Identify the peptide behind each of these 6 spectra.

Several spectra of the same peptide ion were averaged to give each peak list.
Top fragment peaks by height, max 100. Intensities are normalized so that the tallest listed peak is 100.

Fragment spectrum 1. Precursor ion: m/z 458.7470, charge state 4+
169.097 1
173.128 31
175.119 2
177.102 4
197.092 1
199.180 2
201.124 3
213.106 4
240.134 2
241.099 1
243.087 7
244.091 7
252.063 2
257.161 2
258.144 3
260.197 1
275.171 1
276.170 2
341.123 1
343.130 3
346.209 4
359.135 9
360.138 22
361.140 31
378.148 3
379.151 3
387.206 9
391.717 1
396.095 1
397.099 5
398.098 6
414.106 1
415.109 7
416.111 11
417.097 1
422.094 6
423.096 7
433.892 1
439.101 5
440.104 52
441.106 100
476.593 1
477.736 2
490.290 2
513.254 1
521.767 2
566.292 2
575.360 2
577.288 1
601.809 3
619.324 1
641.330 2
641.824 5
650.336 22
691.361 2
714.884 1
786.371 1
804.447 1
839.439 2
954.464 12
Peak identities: 275.171 = y2, 346.209 = y3, 566.292 = y11(2+), 601.809 = y12(2+), 650.336 = y13(2+), 433.892 = y13(3+), 476.593 = y14(3+), 201.124 = b2, 258.144 = b3, 257.161 = y2-H2O, 641.330 = y13-H2O(2+), 641.824 = y13-NH3(2+), 240.134 = b3-H2O, 387.206 = b4-H2O, 173.128 = a2
Top hit: TVGFKPAGGVRTAEDAQK (0.90)

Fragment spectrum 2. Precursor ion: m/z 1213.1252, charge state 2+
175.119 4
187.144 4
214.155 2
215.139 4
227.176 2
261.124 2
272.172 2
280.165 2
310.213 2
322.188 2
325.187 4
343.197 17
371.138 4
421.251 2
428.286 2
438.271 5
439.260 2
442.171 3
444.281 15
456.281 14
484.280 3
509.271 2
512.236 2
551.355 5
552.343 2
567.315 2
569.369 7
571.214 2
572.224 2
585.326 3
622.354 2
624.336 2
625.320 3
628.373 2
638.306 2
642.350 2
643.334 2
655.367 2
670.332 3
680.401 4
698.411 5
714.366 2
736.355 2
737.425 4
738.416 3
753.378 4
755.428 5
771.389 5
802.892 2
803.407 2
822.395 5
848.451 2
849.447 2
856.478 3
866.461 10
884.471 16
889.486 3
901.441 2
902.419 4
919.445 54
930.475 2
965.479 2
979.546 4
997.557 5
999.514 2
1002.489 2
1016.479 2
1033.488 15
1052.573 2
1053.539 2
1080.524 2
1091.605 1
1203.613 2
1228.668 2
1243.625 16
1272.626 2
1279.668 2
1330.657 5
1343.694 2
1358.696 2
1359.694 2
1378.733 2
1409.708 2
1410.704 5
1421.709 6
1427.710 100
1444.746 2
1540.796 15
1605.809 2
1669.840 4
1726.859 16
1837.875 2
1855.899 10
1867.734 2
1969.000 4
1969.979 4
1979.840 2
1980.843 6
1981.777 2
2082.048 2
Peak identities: 175.119 = y1, 322.188 = y2, 421.251 = y3, 638.306 = y5, 822.395 = y7, 919.445 = y8, 771.389 = y14(2+), 1969.979 = y18, 215.139 = b2, 343.197 = b3, 456.281 = b4, 569.369 = b5, 698.411 = b6, 755.428 = b7, 884.471 = b8, 997.557 = b9, 901.441 = y8-H2O, 902.419 = y8-NH3, 325.187 = b3-H2O, 438.271 = b4-H2O, 439.260 = b4-NH3, 551.355 = b5-H2O, 552.343 = b5-NH3, 680.401 = b6-H2O, 737.425 = b7-H2O, 866.461 = b8-H2O, 979.546 = b9-H2O, 187.144 = a2, 428.286 = a4, 856.478 = a8, 227.176 = internal-LL, 484.280 = internal-QLLE, 738.416 = b7-H2O iso1
Top hit: TIQLLEGELPSPIN(deam)PPSGC(cam)VFR (0.99)

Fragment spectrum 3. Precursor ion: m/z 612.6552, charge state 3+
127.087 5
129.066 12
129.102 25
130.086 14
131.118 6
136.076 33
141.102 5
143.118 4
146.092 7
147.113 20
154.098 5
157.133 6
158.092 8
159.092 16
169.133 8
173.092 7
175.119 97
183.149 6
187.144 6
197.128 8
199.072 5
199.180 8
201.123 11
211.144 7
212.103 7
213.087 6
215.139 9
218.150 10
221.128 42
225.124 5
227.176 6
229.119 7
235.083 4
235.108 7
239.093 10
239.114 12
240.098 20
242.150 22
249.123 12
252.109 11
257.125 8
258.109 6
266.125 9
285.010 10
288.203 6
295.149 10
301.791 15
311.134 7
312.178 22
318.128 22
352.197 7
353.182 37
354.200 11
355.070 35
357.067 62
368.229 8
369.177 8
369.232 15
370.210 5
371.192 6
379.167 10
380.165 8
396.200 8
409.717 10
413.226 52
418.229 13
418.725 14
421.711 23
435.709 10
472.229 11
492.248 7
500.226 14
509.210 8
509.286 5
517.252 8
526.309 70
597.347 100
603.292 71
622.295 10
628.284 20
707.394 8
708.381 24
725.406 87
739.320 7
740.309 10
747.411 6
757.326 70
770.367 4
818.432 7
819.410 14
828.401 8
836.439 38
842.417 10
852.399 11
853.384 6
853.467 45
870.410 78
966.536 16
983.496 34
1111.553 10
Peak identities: 175.119 = y1, 312.178 = y2, 413.226 = y3, 526.309 = y4, 597.347 = y5, 725.406 = y6, 853.467 = y7, 249.123 = b2, 500.226 = b4, 628.284 = b5, 757.326 = b6, 379.167 = b6(2+), 870.410 = b7, 435.709 = b7(2+), 983.496 = b8, 492.248 = b8(2+), 1111.553 = b9, 158.092 = y1-NH3, 295.149 = y2-NH3, 396.200 = y3-NH3, 509.286 = y4-NH3, 707.394 = y6-H2O, 708.381 = y6-NH3, 354.200 = y6-H2O(2+), 836.439 = y7-NH3, 418.229 = y7-H2O(2+), 418.725 = y7-NH3(2+), 739.320 = b6-H2O, 852.399 = b7-H2O, 853.384 = b7-NH3, 221.128 = a2, 472.229 = a4, 842.417 = a7, 187.144 = internal-LT-CO, 197.128 = internal-LT-H2O, 199.180 = internal-LL-CO, 215.139 = internal-LT, 227.176 = internal-LL, 239.114 = internal-TH, 240.098 = internal-QE-H2O, 242.150 = internal-LQ, 252.109 = internal-NH, 257.125 = internal-QQ, 258.109 = internal-QE, 266.125 = internal-HQ, 352.197 = internal-LTH, 353.182 = internal-QEL-H2O, 370.210 = internal-LQQ, 371.192 = internal-QEL, 380.165 = internal-NHQ, 509.210 = internal-NHQE
Top hit: TFNHQELLQQALTHR (0.99)

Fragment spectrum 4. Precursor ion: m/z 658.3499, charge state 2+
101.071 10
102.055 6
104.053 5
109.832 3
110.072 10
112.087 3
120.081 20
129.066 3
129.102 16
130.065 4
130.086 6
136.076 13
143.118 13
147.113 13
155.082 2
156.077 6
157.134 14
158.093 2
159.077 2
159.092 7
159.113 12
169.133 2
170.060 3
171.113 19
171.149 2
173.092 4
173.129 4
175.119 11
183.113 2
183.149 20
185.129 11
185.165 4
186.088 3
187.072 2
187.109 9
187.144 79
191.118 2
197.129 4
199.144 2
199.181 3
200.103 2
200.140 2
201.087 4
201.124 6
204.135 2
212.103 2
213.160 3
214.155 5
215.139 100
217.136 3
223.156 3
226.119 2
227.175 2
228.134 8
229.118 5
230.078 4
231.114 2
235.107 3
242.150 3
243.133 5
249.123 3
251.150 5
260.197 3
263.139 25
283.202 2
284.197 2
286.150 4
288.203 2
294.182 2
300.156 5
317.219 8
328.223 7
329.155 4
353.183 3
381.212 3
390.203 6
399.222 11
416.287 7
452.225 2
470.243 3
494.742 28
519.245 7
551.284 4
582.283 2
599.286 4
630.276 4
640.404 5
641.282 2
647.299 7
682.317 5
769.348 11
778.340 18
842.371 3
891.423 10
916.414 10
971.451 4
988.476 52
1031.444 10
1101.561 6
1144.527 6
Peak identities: 147.113 = y1, 390.203 = y3, 519.245 = y4, 647.299 = y5, 778.340 = y6, 891.423 = y7, 988.476 = y8, 494.742 = y8(2+), 1101.561 = y9, 551.284 = y9(2+), 215.139 = b2, 328.223 = b3, 129.102 = y1-H2O, 130.086 = y1-NH3, 630.276 = y5-NH3, 971.451 = y8-NH3, 197.129 = b2-H2O, 187.144 = a2, 199.181 = internal-LL-CO, 227.175 = internal-LL, 470.243 = internal-PLMQ, 599.286 = internal-PLMQE, 101.071 = imm(Q), 102.055 = imm(E), 104.053 = imm(M)
Top hit: TLLPLMQENEK (0.99)

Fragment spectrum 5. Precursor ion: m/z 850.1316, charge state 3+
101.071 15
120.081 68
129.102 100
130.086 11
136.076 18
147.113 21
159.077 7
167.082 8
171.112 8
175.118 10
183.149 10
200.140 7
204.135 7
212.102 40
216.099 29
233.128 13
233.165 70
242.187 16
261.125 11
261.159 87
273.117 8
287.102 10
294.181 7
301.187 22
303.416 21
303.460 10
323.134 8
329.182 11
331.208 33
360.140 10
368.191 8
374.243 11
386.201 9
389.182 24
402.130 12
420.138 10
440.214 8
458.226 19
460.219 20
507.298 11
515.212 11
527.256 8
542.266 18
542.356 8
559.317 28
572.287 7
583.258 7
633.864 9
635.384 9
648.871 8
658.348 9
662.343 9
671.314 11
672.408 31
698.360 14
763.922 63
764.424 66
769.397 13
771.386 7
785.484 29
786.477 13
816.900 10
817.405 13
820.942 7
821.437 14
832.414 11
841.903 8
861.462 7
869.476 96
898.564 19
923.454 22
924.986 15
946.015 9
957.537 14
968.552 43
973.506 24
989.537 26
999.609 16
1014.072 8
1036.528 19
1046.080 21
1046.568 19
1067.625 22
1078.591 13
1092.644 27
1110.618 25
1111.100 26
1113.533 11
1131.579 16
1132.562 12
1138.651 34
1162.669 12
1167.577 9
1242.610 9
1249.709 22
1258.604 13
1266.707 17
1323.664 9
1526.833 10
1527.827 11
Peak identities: 175.118 = y1, 331.208 = y3, 559.317 = y5, 672.408 = y6, 785.484 = y7, 898.564 = y8, 999.609 = y9, 1162.669 = y10, 1249.709 = y11, 946.015 = y17(2+), 989.537 = y18(2+), 1046.080 = y19(2+), 1110.618 = y20(2+), 159.077 = b2, 216.099 = b3, 329.182 = b4, 458.226 = b5, 658.348 = b7, 1131.579 = b11, 957.537 = y18-CH4SO(2+), 1014.072 = y19-CH4SO(2+), 1078.591 = y20-CH4SO(2+), 440.214 = b5-H2O, 816.900 = b16-H2O(2+), 817.405 = b16-NH3(2+), 301.187 = a4, 136.076 = imm(Y), 786.477 = y7 iso1, 1046.568 = y19(2+) iso1
Top hit: TGGLEISIRGM(ox)PASYTLILIDGVR (0.99)

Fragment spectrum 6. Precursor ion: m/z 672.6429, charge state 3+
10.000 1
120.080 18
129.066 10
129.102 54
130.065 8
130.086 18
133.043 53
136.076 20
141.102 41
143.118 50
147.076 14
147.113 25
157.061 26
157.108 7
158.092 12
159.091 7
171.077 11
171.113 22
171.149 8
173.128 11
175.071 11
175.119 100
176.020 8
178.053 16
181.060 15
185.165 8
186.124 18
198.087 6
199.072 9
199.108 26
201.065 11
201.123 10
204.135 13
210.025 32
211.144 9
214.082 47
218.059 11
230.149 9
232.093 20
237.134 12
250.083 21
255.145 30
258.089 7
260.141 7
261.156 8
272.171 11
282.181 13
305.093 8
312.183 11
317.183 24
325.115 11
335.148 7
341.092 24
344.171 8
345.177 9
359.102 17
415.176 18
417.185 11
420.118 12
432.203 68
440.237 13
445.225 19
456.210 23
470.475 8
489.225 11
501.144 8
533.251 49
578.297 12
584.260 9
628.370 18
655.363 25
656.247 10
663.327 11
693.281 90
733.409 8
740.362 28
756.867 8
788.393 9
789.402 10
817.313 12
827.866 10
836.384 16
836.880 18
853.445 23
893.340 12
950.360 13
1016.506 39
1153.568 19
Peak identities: 175.119 = y1, 312.183 = y2, 440.237 = y3, 740.362 = y5, 853.445 = y6, 1016.506 = y7, 1153.568 = y8, 836.384 = y13(2+), 175.071 = b2, 232.093 = b3, 345.177 = b4, 157.108 = y1-H2O, 158.092 = y1-NH3, 827.866 = y13-NH3(2+), 157.061 = b2-H2O, 214.082 = b3-H2O, 147.076 = a2, 317.183 = a4, 305.093 = internal-C(cam)GS, 420.118 = internal-C(cam)GSD, 133.043 = imm(C(cam)), 136.076 = imm(Y), 836.880 = y13(2+) iso1
Top hit: SSGIC(cam)GSDVHYIYHQHR (0.99)

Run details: Taxonomy: Escherichia coli. Dissociation method: HCD.